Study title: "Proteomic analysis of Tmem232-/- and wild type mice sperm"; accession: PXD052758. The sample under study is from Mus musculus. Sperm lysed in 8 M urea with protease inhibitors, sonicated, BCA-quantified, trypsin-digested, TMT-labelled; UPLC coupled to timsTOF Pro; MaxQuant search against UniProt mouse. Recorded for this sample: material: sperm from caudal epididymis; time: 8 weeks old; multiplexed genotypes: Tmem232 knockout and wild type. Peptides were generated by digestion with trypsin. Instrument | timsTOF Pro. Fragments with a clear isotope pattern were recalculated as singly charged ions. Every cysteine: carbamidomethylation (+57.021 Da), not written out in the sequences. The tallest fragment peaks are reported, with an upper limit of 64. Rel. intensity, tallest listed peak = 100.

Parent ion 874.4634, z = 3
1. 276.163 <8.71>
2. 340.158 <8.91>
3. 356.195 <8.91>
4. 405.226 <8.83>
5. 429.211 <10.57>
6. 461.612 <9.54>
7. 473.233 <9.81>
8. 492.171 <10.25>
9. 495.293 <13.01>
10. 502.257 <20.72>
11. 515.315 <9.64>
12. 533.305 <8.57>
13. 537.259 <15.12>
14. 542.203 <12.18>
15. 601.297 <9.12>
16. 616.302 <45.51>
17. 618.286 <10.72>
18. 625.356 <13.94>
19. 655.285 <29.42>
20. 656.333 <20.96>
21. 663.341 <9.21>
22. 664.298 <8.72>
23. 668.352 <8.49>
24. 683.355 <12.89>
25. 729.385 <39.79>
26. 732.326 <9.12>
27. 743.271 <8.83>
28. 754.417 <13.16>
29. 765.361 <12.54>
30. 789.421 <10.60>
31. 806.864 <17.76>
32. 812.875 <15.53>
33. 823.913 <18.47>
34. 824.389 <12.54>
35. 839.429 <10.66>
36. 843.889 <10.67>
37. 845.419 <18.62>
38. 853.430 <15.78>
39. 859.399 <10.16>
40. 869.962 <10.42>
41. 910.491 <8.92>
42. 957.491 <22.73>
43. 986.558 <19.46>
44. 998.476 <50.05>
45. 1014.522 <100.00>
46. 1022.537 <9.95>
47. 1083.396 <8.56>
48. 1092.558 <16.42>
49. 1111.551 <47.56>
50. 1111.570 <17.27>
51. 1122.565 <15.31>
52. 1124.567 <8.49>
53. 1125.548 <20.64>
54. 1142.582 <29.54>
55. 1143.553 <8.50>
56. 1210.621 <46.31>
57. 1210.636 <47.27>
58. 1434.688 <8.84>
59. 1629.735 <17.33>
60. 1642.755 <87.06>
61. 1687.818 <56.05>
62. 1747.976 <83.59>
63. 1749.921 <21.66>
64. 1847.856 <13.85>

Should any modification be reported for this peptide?
Nope.

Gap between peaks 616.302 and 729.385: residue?
Delta = 113.083; match: leucine or isoleucine (L/I) (residue mass 113.084).

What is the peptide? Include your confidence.
  KLSQPAEEDLVVGLQGLDLNPETR 0.99

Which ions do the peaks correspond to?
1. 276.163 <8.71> [y2+]
2. 340.158 <8.91> [unassigned]
3. 356.195 <8.91> [y6-H2O++]
4. 405.226 <8.83> [unassigned]
5. 429.211 <10.57> [unassigned]
6. 461.612 <9.54> [unassigned]
7. 473.233 <9.81> [unassigned]
8. 492.171 <10.25> [unassigned]
9. 495.293 <13.01> [unassigned]
10. 502.257 <20.72> [y4+]
11. 515.315 <9.64> [unassigned]
12. 533.305 <8.57> [unassigned]
13. 537.259 <15.12> [unassigned]
14. 542.203 <12.18> [internal PAEED]
15. 601.297 <9.12> [unassigned]
16. 616.302 <45.51> [y5+]
17. 618.286 <10.72> [unassigned]
18. 625.356 <13.94> [b6+]
19. 655.285 <29.42> [internal PAEEDL]
20. 656.333 <20.96> [unassigned]
21. 663.341 <9.21> [unassigned]
22. 664.298 <8.72> [unassigned]
23. 668.352 <8.49> [unassigned]
24. 683.355 <12.89> [unassigned]
25. 729.385 <39.79> [y6+]
26. 732.326 <9.12> [unassigned]
27. 743.271 <8.83> [unassigned]
28. 754.417 <13.16> [b7+]
29. 765.361 <12.54> [unassigned]
30. 789.421 <10.60> [unassigned]
31. 806.864 <17.76> [unassigned]
32. 812.875 <15.53> [unassigned]
33. 823.913 <18.47> [unassigned]
34. 824.389 <12.54> [unassigned]
35. 839.429 <10.66> [unassigned]
36. 843.889 <10.67> [unassigned]
37. 845.419 <18.62> [unassigned]
38. 853.430 <15.78> [unassigned]
39. 859.399 <10.16> [unassigned]
40. 869.962 <10.42> [y16++]
41. 910.491 <8.92> [unassigned]
42. 957.491 <22.73> [y8+]
43. 986.558 <19.46> [unassigned]
44. 998.476 <50.05> [b9+]
45. 1014.522 <100.00> [y9+]
46. 1022.537 <9.95> [unassigned]
47. 1083.396 <8.56> [unassigned]
48. 1092.558 <16.42> [unassigned]
49. 1111.551 <47.56> [unassigned]
50. 1111.570 <17.27> [b10+]
51. 1122.565 <15.31> [unassigned]
52. 1124.567 <8.49> [y10-H2O+]
53. 1125.548 <20.64> [y10-NH3+]
54. 1142.582 <29.54> [y10+]
55. 1143.553 <8.50> [unassigned]
56. 1210.621 <46.31> [unassigned]
57. 1210.636 <47.27> [b11+]
58. 1434.688 <8.84> [unassigned]
59. 1629.735 <17.33> [unassigned]
60. 1642.755 <87.06> [unassigned]
61. 1687.818 <56.05> [unassigned]
62. 1747.976 <83.59> [unassigned]
63. 1749.921 <21.66> [unassigned]
64. 1847.856 <13.85> [unassigned]

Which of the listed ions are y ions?
y2, y4, y5, y6, y8, y9, y10 and y16.